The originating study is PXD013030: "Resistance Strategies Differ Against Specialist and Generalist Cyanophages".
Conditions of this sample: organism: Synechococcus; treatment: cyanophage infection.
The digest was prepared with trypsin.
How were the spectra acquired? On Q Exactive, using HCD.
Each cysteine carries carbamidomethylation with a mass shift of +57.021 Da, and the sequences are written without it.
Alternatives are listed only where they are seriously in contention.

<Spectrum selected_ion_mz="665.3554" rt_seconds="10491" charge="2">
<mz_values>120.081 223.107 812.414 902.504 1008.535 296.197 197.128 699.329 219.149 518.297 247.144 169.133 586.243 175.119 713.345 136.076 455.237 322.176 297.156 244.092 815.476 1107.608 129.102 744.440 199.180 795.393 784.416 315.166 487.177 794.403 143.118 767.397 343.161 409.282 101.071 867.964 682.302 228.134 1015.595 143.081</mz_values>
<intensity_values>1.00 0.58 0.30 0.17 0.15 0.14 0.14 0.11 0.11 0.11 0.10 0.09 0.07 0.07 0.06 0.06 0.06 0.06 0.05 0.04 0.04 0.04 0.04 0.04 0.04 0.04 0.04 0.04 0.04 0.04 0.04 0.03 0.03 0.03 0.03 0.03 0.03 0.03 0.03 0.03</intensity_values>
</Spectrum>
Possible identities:
1. LIDQDQVPVVFG [medium]
Ions assigned: 101.07 = imm(Q), 120.08 = imm(F), 169.13 = internal-VP-CO, 197.13 = internal-VP, 199.18 = a2, 219.15 = internal-VF-CO, 223.11 = y2, 228.13 = internal-QV, 244.09 = internal-DQ, 247.14 = internal-VF, 296.20 = internal-VPV, 322.18 = y3, 343.16 = internal-DQV, 487.18 = internal-DQDQ, 518.30 = y5, 713.35 = b6, 784.42 = a7, 794.40 = b7-H2O, 795.39 = b7-NH3, 812.41 = b7, 1008.54 = b9, 1107.61 = b10